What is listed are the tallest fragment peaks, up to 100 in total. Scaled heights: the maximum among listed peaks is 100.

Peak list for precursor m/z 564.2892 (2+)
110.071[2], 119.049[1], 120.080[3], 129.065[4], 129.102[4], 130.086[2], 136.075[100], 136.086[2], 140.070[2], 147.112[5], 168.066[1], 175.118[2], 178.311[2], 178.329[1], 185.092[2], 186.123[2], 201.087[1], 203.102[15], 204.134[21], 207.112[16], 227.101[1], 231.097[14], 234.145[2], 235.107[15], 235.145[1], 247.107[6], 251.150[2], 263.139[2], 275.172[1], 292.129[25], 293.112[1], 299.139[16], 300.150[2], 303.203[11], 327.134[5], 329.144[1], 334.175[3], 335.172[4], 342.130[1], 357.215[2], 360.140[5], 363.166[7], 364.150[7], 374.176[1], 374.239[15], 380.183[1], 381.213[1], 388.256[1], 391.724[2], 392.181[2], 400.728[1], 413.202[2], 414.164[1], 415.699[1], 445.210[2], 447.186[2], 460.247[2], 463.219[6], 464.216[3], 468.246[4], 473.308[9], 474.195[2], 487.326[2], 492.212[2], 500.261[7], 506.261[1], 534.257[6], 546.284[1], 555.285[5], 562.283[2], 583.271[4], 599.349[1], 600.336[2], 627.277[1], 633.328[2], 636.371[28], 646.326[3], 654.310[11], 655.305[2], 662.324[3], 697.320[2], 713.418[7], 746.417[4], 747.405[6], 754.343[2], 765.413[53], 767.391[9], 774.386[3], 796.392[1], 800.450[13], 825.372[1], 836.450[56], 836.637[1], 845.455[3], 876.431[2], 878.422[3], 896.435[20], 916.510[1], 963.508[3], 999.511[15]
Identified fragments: 129.07 b2; 129.10 y1-H2O; 130.09 y1-NH3; 136.08 Y immonium; 147.11 y1; 186.12 y2-H2O; 201.09 int(AE); 204.13 y2; 207.11 int(AY-CO); 235.11 int(AY); 235.15 int(YV-CO); 263.14 int(YV); 292.13 b3; 293.11 int(EY); 303.20 y3; 334.18 int(YVA); 335.17 a4; 357.22 y4-NH3; 363.17 b4; 364.15 int(YAE); 374.24 y4; 392.18 int(EYV); 463.22 int(AEYV); 464.22 a5; 473.31 y5; 474.20 b5-H2O; 492.21 b5; 500.26 y9^2; 555.29 prec-H2O^2; 636.37 y6; 747.41 y7-H2O; 754.34 b7; 765.41 y7; 825.37 b8; 836.45 y8; 999.51 y9
ID: GAYAEYVAVGK
P(correct): 99%
Chemical formula: C52H78N12O16
Calculated mass: 1126.5659 Da
Intensity explained: 66%
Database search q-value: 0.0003
Protein match: BY PROTMAP: gi|647400261|emb|CDR45567.1| RHTO0S11e02058g1_1 [Rhodosporidium toruloides] (FGENESH: predicted gene_3.73, A0A0K3CEY4)
Position in protein: 138-148
Taxon: Rhodotorula toruloides
Residues whose order the peaks leave open: G1-A2
Probable co-eluting peptide: TEELADSFSK, 2+, precursor 563.77. Ions: 231.10 b2; 234.15 y2; 360.14 b3; 381.21 y3; 468.25 y4; 583.27 y5; 654.31 y6; 767.39 y7; 896.44 y8

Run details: Organisms in this study: Yarrowia lipolytica and Rhodotorula toruloides. Recorded for this sample: strain: IFO0880; material: cells; method: label-free data-dependent acquisition, Orbitrap Fusion Lumos. For digestion, trypsin was used. The data were collected using HCD fragmentation.